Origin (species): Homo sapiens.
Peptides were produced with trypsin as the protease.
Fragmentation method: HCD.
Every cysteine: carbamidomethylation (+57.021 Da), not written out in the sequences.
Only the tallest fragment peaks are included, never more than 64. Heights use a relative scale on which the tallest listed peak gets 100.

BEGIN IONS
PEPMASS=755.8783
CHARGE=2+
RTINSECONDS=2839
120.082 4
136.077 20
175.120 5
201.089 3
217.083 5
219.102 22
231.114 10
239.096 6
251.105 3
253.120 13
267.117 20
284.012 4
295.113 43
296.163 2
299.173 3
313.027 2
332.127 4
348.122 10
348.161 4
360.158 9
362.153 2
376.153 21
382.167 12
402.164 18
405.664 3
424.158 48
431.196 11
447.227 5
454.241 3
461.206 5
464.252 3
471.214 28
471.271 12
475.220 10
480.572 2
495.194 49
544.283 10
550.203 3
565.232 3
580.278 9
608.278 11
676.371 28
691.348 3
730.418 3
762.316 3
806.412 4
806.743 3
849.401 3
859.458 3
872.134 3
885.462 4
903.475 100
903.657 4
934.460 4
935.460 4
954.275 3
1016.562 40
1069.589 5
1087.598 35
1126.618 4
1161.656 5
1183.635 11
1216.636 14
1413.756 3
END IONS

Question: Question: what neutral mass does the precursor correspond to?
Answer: 1509.742 Da, i.e. (m/z − 1.00728) × 2.

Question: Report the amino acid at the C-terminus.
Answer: The residue is arginine (R).

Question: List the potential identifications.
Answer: M(+15.99)FEAIFPSTPQAR (confidence 98%)

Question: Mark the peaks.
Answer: 903.475 [y8], 495.194 [b4], 424.158 [b3], 295.113 [b2], 1016.562 [y9], 1087.598 [y10], 267.117 [a2], 1216.636 [y11], 471.271 [y4], 431.196 [b4-CH4SO], 608.278 [b5], 231.114 [b2-CH4SO], 544.283 [b5-CH4SO], 360.158 [b3-CH4SO], 175.120 [y1], 1069.589 [y10-H2O], 885.462 [y8-H2O], 348.161 [int. FEA], 120.082 [immonium F], 691.348 [b6-CH4SO], 201.089 [int. EA], 454.241 [y4-NH3]

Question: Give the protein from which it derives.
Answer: Coiled-coil domain-containing protein 27 (CCDC27, Q2M243), residues 1 to 13.

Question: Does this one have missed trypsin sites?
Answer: No.

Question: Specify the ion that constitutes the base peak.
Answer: m/z 903.475 = y8; the last 8 residues (FPSTPQAR), charge 1+.